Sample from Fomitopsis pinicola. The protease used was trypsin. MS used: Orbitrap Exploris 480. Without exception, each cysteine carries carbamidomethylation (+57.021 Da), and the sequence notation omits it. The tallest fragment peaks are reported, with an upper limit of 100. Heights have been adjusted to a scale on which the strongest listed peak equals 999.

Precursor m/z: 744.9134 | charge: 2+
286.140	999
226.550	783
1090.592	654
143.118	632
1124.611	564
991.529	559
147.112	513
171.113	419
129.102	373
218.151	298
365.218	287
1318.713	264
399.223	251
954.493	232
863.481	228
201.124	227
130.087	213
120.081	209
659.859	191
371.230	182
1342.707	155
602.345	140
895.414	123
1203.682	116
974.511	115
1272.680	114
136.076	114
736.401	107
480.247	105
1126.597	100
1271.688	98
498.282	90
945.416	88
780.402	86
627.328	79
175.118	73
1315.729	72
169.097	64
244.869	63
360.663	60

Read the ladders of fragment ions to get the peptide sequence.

For precursor m/z 744.9134 and charge 2+: neutral mass 1487.812 Da.

Beginning at water plus a proton (19.018), read the y ions from the C-terminus:
y1 147.112: +128.094 = K
y2 218.151: +71.039 = A
y3 365.218: +147.067 = F
y4 480.247: +115.029 = D
y? 863.481: +383.234 = residues not identified by this step
y? 991.529: +128.048 = Q
y? 1090.592: +99.063 = V
y? 1203.682: +113.090 = L/I
y? 1318.713: +115.031 = D
MH+ exceeds the last y ion by 170.11, corresponding to tentatively A + V, or G + L/I, order unknown

Start at 1.007 (a proton) and follow the b series from the N-terminus:
b2 171.113: +170.106 = tentatively A + V, or G + L/I, order unknown
b3 286.140: +115.027 = D
b4 399.223: +113.083 = L/I
b? 1124.611: +725.388 = residues not identified by this step
b? 1271.688: +147.077 = F
b? 1342.707: +71.019 = A
Subtract the last b ion from the whole peptide (MH+, less water): 128.10 = K

Together the steps give [gap 170.106]DLVQ[gap 383.234]DFAK, with each open stretch written as its mass. L is written for L/I.

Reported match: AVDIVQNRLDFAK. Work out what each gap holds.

170.106: AV, 170.106 by calculation
383.234: NRL, 383.228 by calculation
Peptide mass: 1487.810 Da (calculated).

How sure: 99%
Labelled peaks:
  120.081 imm. F
  129.102 y1-H2O
  130.087 y1-NH3
  143.118 a2
  147.112 y1
  171.113 b2
  201.124 y2-NH3
  218.151 y2
  286.140 b3
  365.218 y3
  371.230 a4
  399.223 b4
  480.247 y4
  498.282 internal VQNR
  602.345 y10++
  627.328 b11-H2O++
  659.859 y11++
  736.401 parent-NH3++
  863.481 y7
  974.511 y8-NH3
  991.529 y8
  1090.592 y9
  1124.611 b10
  1203.682 y10
  1271.688 b11
  1318.713 y11
  1342.707 b12